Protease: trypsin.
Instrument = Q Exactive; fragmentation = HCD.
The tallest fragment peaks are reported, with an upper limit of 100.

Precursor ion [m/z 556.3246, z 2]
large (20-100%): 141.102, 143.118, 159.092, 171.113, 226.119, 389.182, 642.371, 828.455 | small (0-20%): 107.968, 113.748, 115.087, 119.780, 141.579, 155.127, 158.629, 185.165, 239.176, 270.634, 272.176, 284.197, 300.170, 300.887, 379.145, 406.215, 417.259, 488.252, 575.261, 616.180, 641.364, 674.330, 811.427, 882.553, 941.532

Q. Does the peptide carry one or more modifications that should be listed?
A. Yes. Modification entry: a heavy SILAC label on K9.

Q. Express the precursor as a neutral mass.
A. 1110.635 Da, found by subtracting 1.00728 from the m/z and multiplying the difference by 2.

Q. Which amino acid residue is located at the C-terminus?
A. Residue: lysine (K).

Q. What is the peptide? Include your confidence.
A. AVIWPQYVK[+8.0142]
Certainty: secure

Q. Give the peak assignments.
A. 155.127 y1+; 417.259 y3+; 642.371 y5+; 828.455 y6+; 941.532 y7+; 171.113 b2+; 284.197 b3+; 811.427 y6-NH3+; 406.215 y6-NH3++; 143.118 a2+; 226.119 int PQ; 272.176 int IW-CO; 300.170 int IW; 389.182 int PQY; 488.252 int PQYV; 575.261 int WPQY; 159.092 W immonium

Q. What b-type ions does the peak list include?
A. b2 and b3.

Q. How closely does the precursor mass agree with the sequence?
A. Error +2.6 ppm vs. calculated m/z 556.3231.

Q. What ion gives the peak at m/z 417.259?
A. At m/z 417.259 the ion is y3+, which denotes the last 3 residues (YVK), charge 1+.